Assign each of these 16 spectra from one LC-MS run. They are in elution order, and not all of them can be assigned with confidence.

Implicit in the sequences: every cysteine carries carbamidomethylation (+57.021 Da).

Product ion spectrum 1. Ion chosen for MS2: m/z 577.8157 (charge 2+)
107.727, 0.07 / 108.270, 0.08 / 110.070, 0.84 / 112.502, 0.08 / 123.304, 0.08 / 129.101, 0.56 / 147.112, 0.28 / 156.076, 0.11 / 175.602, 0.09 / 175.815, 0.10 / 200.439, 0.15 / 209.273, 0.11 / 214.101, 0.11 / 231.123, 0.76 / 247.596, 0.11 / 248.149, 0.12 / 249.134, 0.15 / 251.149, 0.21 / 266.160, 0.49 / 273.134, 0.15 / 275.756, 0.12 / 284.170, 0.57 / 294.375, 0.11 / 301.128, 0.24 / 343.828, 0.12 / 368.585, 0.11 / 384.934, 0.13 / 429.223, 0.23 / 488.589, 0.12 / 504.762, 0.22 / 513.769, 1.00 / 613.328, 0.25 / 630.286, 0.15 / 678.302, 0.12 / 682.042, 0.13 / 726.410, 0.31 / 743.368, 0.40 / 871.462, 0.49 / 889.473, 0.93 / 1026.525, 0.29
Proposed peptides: {"KHYISEIHK": "almost certain"}
Assigned peaks:
y1 147.112
y2 284.170
y5 613.328
y6 726.410
y7 889.473
y8 1026.525
y8++ 513.769
b2 266.160
b3 429.223
b7 871.462
b8++ 504.762
y1-H2O 129.101
b2-H2O 248.149
b2-NH3 249.134
internal IH 251.149
internal HY-CO 273.134
internal HY 301.128
Imm-H 110.070

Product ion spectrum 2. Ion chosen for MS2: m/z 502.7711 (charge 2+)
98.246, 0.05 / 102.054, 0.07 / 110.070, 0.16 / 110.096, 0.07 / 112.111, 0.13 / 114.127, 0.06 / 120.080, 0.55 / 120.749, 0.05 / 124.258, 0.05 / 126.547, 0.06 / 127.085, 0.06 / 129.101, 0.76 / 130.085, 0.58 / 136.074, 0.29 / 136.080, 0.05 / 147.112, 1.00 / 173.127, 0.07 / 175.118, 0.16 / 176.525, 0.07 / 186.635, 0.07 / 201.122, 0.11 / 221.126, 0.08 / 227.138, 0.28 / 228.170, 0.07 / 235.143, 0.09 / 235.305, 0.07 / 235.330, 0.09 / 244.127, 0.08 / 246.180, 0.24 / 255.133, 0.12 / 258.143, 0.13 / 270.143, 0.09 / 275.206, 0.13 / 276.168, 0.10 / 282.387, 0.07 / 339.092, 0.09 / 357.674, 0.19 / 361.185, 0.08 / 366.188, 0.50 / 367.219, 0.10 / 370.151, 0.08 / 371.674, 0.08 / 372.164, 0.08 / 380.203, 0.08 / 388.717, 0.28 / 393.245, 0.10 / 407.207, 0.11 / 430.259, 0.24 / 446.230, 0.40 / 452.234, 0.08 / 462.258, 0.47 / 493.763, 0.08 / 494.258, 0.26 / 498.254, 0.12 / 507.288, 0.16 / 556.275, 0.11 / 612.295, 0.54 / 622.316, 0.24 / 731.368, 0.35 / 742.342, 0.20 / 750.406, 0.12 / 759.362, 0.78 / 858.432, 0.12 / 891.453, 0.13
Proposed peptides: unidentified

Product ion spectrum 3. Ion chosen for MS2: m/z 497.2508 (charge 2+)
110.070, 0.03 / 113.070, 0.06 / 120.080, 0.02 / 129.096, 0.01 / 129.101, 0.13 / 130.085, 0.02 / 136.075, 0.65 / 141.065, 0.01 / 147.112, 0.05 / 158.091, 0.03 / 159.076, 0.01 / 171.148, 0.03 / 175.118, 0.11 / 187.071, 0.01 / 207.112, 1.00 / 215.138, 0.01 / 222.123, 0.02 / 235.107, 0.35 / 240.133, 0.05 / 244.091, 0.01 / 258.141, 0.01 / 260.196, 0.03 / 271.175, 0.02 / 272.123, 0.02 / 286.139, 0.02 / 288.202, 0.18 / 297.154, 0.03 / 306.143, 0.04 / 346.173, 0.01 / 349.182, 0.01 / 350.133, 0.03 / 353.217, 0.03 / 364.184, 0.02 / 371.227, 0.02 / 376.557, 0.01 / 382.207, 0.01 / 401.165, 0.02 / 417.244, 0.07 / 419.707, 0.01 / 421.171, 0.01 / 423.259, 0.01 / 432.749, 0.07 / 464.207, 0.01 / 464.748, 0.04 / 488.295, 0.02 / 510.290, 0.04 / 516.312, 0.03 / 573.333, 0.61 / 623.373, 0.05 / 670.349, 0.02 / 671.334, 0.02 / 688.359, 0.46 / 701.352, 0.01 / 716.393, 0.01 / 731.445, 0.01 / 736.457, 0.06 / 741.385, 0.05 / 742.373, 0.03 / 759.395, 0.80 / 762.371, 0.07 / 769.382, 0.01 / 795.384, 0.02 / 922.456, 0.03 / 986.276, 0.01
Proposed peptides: {"AYAN(deam)GVELR": "almost certain"}
Assigned peaks:
y1 175.118
y2 288.202
y3 417.244
y4 516.312
y5 573.333
y6 688.359
y7 759.395
y8 922.456
b2 235.107
b3 306.143
b4 421.171
y1-NH3 158.091
y2-NH3 271.175
y6-H2O 670.349
y6-NH3 671.334
y7-H2O 741.385
y7-NH3 742.373
a2 207.112
internal AN(deam)-CO 159.076
internal AN(deam) 187.071
internal AN(deam)G 244.091
internal N(deam)GV 272.123
internal GVE 286.139
internal YAN(deam) 350.133
internal N(deam)GVE 401.165
Imm-Y 136.075

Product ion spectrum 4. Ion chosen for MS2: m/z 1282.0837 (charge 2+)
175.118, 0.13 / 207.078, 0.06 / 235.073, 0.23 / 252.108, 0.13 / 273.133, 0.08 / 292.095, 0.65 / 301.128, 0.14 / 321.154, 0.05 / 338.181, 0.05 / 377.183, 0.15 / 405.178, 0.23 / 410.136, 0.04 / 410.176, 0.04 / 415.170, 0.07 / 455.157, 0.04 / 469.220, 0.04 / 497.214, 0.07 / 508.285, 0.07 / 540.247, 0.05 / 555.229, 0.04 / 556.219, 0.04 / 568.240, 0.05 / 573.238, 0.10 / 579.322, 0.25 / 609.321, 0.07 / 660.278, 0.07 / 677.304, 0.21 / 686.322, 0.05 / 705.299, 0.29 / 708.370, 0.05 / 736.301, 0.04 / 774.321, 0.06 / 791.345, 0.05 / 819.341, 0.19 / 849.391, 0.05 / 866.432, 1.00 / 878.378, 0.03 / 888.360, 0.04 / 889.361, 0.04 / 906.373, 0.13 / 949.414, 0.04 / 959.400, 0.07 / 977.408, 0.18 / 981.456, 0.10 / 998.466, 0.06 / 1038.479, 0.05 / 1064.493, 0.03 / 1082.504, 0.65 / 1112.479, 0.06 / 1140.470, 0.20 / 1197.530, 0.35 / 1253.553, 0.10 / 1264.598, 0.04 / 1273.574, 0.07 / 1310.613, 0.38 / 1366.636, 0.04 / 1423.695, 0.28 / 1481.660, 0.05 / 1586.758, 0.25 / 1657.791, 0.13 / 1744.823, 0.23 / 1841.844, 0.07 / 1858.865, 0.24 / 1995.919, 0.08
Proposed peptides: {"M(diox)AGIYHNSAYIIDTDGTEAGLYR": "highly likely"}
Assigned peaks:
y1 175.118
y2 338.181
y4 508.285
y5 579.322
y8 866.432
y9 981.456
y10 1082.504
y11 1197.530
y12 1310.613
y13 1423.695
y14 1586.758
y15 1657.791
y16 1744.823
y17 1858.865
y18 1995.919
y18++ 998.466
b2 235.073
b3 292.095
b4 405.178
b5 568.240
b6 705.299
b7 819.341
b8 906.373
b9 977.408
b10 1140.470
b11 1253.553
b12 1366.636
b13 1481.660
y2-NH3 321.154
y10-H2O 1064.493
y17-NH3 1841.844
b8-H2O 888.360
b9-H2O 959.400
a2 207.078
a4 377.183
a5 540.247
a6 677.304
a7 791.345
a8 878.378
a9 949.414
a10 1112.479
precursor-NH3++ 1273.574
internal HN 252.108
internal YH-CO 273.133
internal YH 301.128
internal HNSA 410.176
internal YHN 415.170
b8-H2O 13C 889.361

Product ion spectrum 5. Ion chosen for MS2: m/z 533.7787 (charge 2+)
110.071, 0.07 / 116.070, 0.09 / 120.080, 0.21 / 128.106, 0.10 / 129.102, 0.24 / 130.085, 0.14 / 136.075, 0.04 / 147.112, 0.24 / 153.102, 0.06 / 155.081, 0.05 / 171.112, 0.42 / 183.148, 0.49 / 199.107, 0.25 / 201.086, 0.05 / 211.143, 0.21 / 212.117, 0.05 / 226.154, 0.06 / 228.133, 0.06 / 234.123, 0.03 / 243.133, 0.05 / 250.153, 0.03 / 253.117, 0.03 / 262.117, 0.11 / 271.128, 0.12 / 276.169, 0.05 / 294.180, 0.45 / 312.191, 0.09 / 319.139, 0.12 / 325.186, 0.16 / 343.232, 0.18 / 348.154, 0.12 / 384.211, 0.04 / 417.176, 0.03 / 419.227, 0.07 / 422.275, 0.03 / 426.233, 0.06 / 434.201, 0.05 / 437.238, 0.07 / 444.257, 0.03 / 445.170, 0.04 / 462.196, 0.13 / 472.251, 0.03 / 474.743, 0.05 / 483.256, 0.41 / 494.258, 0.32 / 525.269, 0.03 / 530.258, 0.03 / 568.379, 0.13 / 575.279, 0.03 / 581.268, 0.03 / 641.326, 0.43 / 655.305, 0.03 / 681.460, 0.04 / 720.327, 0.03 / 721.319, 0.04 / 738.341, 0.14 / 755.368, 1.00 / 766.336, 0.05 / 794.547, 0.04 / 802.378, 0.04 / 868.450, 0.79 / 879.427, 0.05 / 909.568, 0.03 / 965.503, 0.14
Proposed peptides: {"TPLNFGE(me)FK": "highly likely"}
Assigned peaks:
y1 147.112
y2 294.180
y3 437.238
y4 494.258
y5 641.326
y6 755.368
y7 868.450
y8 965.503
y8++ 483.256
b2 199.107
b3 312.191
b4 426.233
y1-H2O 129.102
y1-NH3 130.085
y2-H2O 276.169
y3-H2O 419.227
y6-NH3 738.341
y8-NH3++ 474.743
a2 171.112
precursor-NH3++ 525.269
internal PL-CO 183.148
internal GE(me) 201.086
internal PL 211.143
internal LN 228.133
internal NF-CO 234.123
internal NF 262.117
internal NFG 319.139
internal PLN 325.186
internal FGE(me) 348.154
internal NFGE(me) 462.196
internal PLNF 472.251
Imm-F 120.080

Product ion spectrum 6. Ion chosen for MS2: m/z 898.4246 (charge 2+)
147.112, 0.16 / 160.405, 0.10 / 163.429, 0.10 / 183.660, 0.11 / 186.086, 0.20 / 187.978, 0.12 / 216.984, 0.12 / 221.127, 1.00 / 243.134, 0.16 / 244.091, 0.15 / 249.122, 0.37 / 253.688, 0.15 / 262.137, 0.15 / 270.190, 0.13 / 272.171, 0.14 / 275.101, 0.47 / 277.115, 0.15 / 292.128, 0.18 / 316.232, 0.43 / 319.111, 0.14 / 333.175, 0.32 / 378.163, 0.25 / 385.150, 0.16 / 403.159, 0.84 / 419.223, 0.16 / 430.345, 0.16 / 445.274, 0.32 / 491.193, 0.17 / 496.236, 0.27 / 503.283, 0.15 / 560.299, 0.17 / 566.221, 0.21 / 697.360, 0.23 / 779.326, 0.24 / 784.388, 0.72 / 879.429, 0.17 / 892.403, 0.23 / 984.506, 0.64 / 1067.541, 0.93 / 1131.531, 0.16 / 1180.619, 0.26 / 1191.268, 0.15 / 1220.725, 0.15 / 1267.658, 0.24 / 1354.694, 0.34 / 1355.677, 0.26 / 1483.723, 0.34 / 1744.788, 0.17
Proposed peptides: {"TFESSLM(ox)SLSHDELR(me2)": "highly likely"}
Assigned peaks:
y2 316.232
y3 445.274
y4 560.299
y5 697.360
y6 784.388
y8 984.506
y9 1131.531
b2 249.122
b3 378.163
y9-CH4SO 1067.541
y10-CH4SO 1180.619
y11-CH4SO 1267.658
y12-CH4SO 1354.694
y13-CH4SO 1483.723
a2 221.127

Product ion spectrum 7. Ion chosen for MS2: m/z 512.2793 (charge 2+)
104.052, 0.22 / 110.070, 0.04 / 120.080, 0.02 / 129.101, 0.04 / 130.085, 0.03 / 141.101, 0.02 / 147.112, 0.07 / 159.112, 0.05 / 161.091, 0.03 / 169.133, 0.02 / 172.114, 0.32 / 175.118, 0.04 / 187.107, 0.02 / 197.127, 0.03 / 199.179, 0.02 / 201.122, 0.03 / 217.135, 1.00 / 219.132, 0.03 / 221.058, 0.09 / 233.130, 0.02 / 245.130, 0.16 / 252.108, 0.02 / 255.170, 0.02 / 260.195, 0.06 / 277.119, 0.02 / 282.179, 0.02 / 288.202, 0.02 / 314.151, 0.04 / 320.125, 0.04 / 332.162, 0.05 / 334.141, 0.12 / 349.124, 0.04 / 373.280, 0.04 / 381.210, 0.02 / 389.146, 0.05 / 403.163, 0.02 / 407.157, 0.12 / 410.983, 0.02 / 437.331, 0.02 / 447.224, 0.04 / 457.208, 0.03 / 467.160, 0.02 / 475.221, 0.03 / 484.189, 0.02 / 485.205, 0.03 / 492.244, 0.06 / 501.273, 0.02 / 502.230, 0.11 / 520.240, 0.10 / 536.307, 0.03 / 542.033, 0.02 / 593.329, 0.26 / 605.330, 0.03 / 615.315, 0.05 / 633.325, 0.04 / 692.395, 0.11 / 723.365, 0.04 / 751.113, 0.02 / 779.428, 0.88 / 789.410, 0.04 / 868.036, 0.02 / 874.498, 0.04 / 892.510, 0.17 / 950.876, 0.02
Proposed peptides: {"MLSVGM(diox)LIK": "highly likely"}
Assigned peaks:
y1 147.112
y2 260.195
y3 373.280
y4 536.307
y5 593.329
y6 692.395
y7 779.428
y8 892.510
b2 245.130
b3 332.162
y1-H2O 129.101
y1-NH3 130.085
y7-H2O++ 381.210
y8-H2O 874.498
b3-H2O 314.151
a2 217.135
internal SV-CO 159.112
internal SV 187.107
internal LS 201.122
internal GM(diox) 221.058
internal M(diox)L 277.119
internal VGM(diox) 320.125
internal GM(diox)L 334.141
internal SVGM(diox) 407.157
internal GM(diox)LI 447.224
Imm-M 104.052

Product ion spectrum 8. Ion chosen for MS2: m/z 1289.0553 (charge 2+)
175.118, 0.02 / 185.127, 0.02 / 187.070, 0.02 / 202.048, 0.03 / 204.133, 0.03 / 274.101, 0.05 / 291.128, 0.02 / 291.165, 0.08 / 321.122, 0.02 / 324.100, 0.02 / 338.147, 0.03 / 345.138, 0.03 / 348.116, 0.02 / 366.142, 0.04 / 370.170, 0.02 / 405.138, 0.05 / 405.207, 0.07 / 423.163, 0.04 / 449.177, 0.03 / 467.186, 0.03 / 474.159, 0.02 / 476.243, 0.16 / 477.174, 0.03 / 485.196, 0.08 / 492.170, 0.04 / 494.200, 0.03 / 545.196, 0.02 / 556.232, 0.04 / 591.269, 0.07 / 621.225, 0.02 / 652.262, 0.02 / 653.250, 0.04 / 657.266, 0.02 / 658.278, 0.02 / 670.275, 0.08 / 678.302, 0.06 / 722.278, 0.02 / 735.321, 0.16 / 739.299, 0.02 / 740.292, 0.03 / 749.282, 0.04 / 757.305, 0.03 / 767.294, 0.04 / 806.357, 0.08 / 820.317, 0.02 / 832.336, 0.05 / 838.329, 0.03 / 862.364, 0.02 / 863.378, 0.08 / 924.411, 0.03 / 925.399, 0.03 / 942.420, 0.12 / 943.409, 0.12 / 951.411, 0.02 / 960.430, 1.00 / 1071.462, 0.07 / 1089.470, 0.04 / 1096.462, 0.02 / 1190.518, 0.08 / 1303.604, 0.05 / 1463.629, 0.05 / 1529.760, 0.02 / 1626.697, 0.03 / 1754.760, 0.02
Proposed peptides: {"LASGEW(diox)FGAYCLTEPGAGSDANSGK": "highly likely"}
Assigned peaks:
y2 204.133
y3 291.165
y4 405.207
y5 476.243
y6 591.269
y7 678.302
y8 735.321
y9 806.357
y10 863.378
y11 960.430
y12 1089.470
y13 1190.518
y14 1303.604
y15 1463.629
y16 1626.697
y18 1754.760
b2 185.127
b9 951.411
y11-H2O 942.420
y11-NH3 943.409
y12-H2O 1071.462
b6-H2O 658.278
b8-H2O 862.364
b10-H2O 1096.462
internal GE 187.070
internal SGE 274.101
internal YC 324.100
internal W(diox)F-CO 338.147
internal ASGE 345.138
internal EW(diox) 348.116
internal W(diox)F 366.142
internal PGAGS 370.170
internal GEW(diox) 405.138
internal W(diox)FG 423.163
internal PGAGSD 485.196
internal SGEW(diox) 492.170
internal W(diox)FGA 494.200

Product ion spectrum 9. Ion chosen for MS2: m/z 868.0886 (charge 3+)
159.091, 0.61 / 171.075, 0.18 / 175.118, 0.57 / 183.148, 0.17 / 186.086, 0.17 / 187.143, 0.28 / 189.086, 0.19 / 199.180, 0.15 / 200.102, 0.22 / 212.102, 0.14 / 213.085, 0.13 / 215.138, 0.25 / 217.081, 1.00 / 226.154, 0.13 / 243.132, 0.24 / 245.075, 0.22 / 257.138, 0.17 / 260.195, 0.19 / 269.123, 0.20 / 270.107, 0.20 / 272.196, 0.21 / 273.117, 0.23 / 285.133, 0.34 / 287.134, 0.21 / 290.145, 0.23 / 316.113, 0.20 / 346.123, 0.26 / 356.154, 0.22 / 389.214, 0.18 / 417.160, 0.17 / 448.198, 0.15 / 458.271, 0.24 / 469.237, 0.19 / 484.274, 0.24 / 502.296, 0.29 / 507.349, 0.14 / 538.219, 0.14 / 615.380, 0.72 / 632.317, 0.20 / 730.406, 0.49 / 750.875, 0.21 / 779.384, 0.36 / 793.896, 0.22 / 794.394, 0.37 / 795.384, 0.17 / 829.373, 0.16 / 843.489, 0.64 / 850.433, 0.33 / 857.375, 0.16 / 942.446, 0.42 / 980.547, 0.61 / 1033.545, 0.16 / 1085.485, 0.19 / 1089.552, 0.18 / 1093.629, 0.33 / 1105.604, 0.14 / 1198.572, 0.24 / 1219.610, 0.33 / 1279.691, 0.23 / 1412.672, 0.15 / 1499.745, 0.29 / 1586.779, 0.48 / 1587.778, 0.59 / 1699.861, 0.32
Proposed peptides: {"TDEASGQTIISGM(diox)GELHLDILVDR": "highly likely"}
Assigned peaks:
y1 175.118
y2 290.145
y3 389.214
y4 502.296
y5 615.380
y6 730.406
y7 843.489
y8 980.547
y9 1093.629
y11 1279.691
y13 1499.745
y14 1586.779
y14++ 793.896
y15 1699.861
y15++ 850.433
b2 217.081
b3 346.123
b4 417.160
y2-NH3 273.117
a2 189.086
internal GQ 186.086
internal TI-CO 187.143
internal TI 215.138
internal EL 243.132
internal DE 245.075
internal GQT-H2O 269.123
internal GQT 287.134
internal DEA 316.113
y14++ 13C 794.394
y14 13C 1587.778

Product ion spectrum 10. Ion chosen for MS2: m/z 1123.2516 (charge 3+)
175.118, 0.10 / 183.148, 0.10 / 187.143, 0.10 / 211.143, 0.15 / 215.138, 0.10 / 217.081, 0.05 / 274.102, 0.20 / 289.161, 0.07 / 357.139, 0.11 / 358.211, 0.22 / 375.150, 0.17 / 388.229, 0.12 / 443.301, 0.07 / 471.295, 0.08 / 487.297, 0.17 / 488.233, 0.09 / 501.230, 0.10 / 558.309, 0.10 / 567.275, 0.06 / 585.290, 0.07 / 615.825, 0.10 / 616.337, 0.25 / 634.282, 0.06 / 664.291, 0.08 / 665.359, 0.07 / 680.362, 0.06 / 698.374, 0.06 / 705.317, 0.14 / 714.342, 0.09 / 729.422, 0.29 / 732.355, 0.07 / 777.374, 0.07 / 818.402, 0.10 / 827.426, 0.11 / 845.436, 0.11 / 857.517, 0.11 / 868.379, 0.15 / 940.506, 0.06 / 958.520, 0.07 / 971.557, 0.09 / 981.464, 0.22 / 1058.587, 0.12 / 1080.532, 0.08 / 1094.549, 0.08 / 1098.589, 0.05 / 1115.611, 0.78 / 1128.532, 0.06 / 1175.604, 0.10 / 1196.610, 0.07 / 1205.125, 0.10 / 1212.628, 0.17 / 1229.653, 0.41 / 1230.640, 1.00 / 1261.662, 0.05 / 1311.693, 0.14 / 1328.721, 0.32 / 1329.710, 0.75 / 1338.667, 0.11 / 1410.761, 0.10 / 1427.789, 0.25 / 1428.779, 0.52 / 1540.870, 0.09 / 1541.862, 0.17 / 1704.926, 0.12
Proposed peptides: {"ITGDTPLFIGFKDDAAYIVVN(deam)GSNKIEVVNR at M+1": "highly likely"}
Assigned peaks:
y1 175.118
y2 289.161
y3 388.229
y4 487.297
y5 616.337
y6 729.422
y7 857.517
y8 971.557
y9 1058.587
y10 1115.611
y10++ 558.309
y11 1230.640
y11++ 615.825
y12 1329.710
y12++ 665.359
y13 1428.779
y14 1541.862
y15 1704.926
y22++ 1205.125
y23++ 1261.662
b2 215.138
b5 488.233
b6 585.290
b7 698.374
b8 845.436
b9 958.520
y10-NH3 1098.589
y11-H2O 1212.628
y12-H2O 1311.693
y13-H2O 1410.761
y22-NH3++ 1196.610
b6-H2O 567.275
b7-H2O 680.362
b8-H2O 827.426
b9-H2O 940.506
a2 187.143
internal PL-CO 183.148
internal PL 211.143
internal DT 217.081
internal TGD 274.102
internal PLF 358.211
internal TGDT 375.150
internal PLFI 471.295

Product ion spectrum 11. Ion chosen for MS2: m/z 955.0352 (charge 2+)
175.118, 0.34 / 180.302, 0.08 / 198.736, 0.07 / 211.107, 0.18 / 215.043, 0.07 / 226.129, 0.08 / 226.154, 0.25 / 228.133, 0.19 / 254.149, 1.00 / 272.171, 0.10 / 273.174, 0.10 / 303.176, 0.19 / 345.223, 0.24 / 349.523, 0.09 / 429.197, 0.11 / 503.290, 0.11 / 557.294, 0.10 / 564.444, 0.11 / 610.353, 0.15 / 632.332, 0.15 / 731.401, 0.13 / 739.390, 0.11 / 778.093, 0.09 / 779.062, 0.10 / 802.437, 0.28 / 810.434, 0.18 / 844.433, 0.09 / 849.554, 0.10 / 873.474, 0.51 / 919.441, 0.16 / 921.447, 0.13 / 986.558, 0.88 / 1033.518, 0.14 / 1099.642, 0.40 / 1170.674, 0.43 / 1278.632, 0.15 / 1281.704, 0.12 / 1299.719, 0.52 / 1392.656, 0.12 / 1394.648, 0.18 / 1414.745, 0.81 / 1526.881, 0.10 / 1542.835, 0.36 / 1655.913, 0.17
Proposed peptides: {"(+26)-VQIKDEAIIAAVELSQR": "highly likely"}
Assigned peaks:
y1 175.118
y2 303.176
y4 503.290
y5 632.332
y6 731.401
y7 802.437
y8 873.474
y9 986.558
y10 1099.642
y11 1170.674
y12 1299.719
y13 1414.745
y14 1542.835
y15 1655.913
b2 254.149
b5 610.353
b6 739.390
b7 810.434
y12-H2O 1281.704
a2 226.154
internal DEAI 429.197

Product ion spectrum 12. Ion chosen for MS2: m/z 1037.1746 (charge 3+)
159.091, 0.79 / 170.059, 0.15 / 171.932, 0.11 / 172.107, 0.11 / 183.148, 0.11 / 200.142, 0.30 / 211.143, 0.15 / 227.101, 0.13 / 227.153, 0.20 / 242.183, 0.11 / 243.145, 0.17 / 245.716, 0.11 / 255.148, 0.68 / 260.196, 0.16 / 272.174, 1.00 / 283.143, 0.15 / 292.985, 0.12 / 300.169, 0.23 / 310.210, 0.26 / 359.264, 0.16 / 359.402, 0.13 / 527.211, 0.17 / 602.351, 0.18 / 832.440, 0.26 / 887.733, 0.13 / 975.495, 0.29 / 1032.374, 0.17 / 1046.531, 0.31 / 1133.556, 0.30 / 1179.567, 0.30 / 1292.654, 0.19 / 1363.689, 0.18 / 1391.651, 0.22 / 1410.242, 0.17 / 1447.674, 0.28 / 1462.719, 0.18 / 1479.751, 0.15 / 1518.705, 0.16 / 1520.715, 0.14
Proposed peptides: {"WLEDFNLNHPLVIAGPCSAE(me)TEDQVLK": "less likely"}
Assigned peaks:
y2 260.196
y3 359.264
y5 602.351
y7 832.440
y8 975.495
y9 1046.531
y10 1133.556
y13 1447.674
y14 1518.705
b2 300.169
y2-H2O 242.183
a2 272.174
internal PL-CO 183.148
internal PL 211.143
internal PLV 310.210
Imm-W 159.091

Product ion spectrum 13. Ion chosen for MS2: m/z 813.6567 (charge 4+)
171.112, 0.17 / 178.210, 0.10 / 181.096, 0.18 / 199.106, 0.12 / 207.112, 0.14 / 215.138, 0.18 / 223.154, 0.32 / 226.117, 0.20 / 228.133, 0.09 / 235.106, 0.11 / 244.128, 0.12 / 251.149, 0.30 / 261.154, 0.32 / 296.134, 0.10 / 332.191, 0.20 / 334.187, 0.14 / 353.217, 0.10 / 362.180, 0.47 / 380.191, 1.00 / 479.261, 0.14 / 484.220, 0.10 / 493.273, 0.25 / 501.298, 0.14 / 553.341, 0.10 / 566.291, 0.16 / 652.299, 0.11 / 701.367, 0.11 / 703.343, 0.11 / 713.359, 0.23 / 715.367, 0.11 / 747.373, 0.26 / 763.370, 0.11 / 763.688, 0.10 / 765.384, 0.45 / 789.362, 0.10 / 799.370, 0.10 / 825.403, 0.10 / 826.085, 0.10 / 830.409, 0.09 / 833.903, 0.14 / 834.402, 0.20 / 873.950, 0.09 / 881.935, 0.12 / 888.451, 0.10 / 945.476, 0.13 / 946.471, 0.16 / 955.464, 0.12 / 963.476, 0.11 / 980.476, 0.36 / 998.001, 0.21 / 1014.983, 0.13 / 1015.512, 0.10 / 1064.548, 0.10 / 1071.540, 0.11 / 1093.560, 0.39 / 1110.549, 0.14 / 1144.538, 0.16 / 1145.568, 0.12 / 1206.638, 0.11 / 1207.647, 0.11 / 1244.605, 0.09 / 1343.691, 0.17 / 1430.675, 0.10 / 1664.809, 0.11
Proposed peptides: {"EIHLGGGTPTFFSAHNLEHLIN(-nh3)GIFSFANK": "more likely than not"}
Assigned peaks:
y2 261.154
y3 332.191
y4 479.261
y5 566.291
y6 713.359
y9 980.476
y10 1093.560
y11 1206.638
y12 1343.691
y18++ 998.001
y19++ 1071.540
b3 380.191
b4 493.273
b8 765.384
b10 963.476
b11 1110.549
b16++ 833.903
y2-NH3 244.128
b3-H2O 362.180
b8-H2O 747.373
b10-H2O 945.476
b19-NH3++ 1014.983
a2 215.138
internal LG 171.112
internal TP-H2O 181.096
internal TP 199.106
internal FS-CO 207.112
internal IH-CO 223.154
internal NL 228.133
internal FS 235.106
internal IH 251.149
internal SAH 296.134
b16++ 13C 834.402
y11 13C 1207.647

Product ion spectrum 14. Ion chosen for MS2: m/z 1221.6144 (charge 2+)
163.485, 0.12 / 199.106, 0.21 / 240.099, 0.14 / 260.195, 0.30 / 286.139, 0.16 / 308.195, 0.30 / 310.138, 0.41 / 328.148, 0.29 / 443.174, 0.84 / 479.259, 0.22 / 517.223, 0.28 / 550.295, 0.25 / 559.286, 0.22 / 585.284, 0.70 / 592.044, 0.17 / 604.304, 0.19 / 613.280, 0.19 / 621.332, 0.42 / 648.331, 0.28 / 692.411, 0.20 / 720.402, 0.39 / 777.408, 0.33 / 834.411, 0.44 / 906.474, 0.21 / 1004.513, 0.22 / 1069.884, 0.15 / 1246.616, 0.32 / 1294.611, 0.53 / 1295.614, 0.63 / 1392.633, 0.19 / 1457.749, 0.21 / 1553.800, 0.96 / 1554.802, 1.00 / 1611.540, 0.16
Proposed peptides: {"YLPTEDGLPPLGNAAVWAW(ox)DIK": "about even"}
Assigned peaks:
y2 260.195
y5 648.331
y6 834.411
y8 1004.513
y11 1246.616
y14 1553.800
y14++ 777.408
y4-H2O 559.286
internal DGL 286.139
internal LPP 308.195
internal PTE-H2O 310.138
internal PTE 328.148
internal PTED 443.174
internal PPLGN 479.259
internal PPLGNA 550.295
internal PTEDGL 613.280
y14 13C 1554.802

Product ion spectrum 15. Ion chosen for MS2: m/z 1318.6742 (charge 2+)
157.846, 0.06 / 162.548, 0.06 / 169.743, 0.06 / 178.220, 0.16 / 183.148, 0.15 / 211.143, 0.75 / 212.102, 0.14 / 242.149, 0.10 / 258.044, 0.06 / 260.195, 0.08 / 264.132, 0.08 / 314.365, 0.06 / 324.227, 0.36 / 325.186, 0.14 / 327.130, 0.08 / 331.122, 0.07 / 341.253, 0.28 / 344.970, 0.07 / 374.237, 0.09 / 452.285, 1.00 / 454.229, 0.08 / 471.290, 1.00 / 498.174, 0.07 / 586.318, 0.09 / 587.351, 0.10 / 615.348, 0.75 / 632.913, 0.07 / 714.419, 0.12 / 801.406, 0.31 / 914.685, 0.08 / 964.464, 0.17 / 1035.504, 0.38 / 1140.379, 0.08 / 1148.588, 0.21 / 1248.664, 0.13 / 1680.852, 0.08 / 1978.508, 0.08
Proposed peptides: {"(+26)-IALQYVQDFDGLVIAYSQDPNIK": "highly likely"}
Assigned peaks:
y2 260.195
y3 374.237
y4 471.290
y5 586.318
y7 801.406
y8 964.464
y9 1035.504
y10 1148.588
b2 211.143
b3 324.227
b4 452.285
b5 615.348
b6 714.419
a2 183.148
a5 587.351
internal PN 212.102
internal LQ 242.149
internal PNI 325.186
internal DPN 327.130
internal SQD 331.122

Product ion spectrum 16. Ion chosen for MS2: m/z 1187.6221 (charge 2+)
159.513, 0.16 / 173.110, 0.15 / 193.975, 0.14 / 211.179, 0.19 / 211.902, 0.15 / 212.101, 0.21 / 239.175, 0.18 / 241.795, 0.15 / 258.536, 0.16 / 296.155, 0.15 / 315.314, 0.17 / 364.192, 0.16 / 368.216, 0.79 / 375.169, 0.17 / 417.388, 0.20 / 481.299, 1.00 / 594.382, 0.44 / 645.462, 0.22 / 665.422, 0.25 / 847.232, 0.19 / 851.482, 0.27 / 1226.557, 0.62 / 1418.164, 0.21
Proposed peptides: {"(+26)-VLELLAEGALLPNFTQTEFDK": "about even"}
Assigned peaks:
y10 1226.557
b2 239.175
b3 368.216
b4 481.299
b5 594.382
b6 665.422
b8 851.482
a2 211.179
internal PN 212.101

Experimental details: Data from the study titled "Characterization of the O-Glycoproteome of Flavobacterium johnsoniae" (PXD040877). The sample analysed here came from Flavobacterium johnsoniae UW101. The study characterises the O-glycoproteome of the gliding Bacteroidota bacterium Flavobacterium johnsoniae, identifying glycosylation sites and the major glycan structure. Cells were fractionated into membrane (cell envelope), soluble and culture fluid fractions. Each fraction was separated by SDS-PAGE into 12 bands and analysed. Recorded for this sample: strain: UW101; material: soluble fraction; extract: SDS-PAGE gel bands, trypsin digest. The proteins underwent trypsin digestion. The mass spectrometer used for acquisition was Orbitrap Fusion Lumos.